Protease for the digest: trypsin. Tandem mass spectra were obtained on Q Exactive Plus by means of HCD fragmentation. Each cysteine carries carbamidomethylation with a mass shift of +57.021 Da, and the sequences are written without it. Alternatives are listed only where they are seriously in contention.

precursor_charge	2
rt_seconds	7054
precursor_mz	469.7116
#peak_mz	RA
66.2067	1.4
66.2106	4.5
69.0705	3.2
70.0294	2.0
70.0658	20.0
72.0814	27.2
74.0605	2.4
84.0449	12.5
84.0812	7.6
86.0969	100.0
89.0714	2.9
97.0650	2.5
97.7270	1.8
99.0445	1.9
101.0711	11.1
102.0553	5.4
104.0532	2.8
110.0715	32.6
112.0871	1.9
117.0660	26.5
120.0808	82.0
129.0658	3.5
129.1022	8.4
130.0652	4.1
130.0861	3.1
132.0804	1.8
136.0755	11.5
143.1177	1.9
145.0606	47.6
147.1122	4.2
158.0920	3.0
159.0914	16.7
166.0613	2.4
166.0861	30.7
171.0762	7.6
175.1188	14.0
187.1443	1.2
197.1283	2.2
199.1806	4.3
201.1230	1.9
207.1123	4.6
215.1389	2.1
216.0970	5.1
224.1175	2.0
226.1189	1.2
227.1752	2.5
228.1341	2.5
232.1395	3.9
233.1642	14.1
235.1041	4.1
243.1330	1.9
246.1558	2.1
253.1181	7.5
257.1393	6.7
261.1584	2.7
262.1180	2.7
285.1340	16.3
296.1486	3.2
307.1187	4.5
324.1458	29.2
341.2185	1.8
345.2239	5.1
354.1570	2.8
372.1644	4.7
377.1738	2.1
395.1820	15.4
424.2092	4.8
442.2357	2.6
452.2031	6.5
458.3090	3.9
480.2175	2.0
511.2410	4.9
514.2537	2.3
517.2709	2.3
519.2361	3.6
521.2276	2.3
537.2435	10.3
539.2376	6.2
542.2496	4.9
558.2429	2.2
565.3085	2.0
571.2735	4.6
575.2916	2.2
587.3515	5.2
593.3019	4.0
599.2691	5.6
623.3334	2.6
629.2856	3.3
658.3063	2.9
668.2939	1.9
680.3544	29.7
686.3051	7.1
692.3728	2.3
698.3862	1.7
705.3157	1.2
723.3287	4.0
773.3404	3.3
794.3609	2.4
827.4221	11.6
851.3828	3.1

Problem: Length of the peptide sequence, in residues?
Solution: Residue count: 8.

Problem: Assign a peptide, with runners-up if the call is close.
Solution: SGAWHFSF [99%]

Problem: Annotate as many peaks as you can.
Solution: 110.07 -> imm. H, 117.07 -> a2, 120.08 -> imm. F, 145.06 -> b2, 159.09 -> imm. W, 166.09 -> y1, 216.10 -> b3, 235.10 -> y2-H2O, 253.12 -> y2, 354.16 -> internal HFS-H2O, 372.16 -> internal HFS, 395.18 -> internal AWH, 452.20 -> internal GAWH, 511.24 -> a5, 519.24 -> y4-H2O, 521.23 -> b5-H2O, 537.24 -> y4, 539.24 -> b5, 542.25 -> internal AWHF, 558.24 -> internal WHFS, 658.31 -> a6, 668.29 -> b6-H2O, 686.31 -> b6, 705.32 -> y5-H2O, 723.33 -> y5, 773.34 -> b7, 794.36 -> y6, 851.38 -> y7

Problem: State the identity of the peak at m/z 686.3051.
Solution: The ion observed at m/z 686.3051 is b6. It represents the first 6 residues (SGAWHF), charge 1+.

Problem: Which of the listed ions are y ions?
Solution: y1, y2, y4, y5, y6 and y7.

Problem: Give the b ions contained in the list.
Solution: b2, b3, b5, b6 and b7.